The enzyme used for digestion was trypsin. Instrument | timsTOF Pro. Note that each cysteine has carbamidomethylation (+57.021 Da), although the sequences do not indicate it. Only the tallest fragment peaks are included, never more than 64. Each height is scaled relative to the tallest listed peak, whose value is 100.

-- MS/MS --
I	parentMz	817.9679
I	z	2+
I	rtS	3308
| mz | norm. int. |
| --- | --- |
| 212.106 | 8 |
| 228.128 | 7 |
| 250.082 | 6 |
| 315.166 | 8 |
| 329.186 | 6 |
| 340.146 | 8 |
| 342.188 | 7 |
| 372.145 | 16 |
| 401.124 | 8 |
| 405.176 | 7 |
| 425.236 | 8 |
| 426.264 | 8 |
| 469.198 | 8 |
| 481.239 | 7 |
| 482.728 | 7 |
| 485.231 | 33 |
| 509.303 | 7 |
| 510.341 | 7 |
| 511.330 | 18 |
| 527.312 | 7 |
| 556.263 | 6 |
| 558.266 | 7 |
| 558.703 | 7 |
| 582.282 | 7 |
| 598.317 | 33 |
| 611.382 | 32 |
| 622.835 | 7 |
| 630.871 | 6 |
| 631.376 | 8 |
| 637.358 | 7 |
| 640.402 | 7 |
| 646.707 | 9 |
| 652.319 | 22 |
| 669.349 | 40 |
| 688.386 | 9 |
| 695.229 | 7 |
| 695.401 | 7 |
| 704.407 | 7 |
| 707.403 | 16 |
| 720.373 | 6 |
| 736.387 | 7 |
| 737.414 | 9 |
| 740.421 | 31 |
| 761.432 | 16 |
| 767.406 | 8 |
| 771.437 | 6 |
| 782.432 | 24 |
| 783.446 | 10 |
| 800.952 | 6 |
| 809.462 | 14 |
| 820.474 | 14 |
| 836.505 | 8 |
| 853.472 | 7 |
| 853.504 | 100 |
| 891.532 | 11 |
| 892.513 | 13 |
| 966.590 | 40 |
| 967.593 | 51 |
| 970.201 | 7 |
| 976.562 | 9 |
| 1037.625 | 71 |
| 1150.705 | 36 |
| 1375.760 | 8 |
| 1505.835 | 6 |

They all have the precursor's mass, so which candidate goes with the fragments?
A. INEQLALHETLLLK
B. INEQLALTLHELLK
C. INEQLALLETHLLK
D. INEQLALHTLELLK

INEQLALLETHLLK, labeled C.

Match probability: 99%
Matched peaks:
340.146  b3-NH3
372.145  NEQ internal
426.264  QLAL internal
481.239  LETH internal
485.231  b4
510.341  y4
598.317  b5
611.382  y5
622.835  b11-H2O++
631.376  y11-NH3++
652.319  b6-NH3
669.349  b6
688.386  b12++
695.401  y12-H2O++
704.407  y12++
740.421  y6
761.432  y13++
782.432  b7
809.462  p-NH3++
853.504  y7
966.590  y8
1037.625  y9
1150.705  y10
1375.760  b12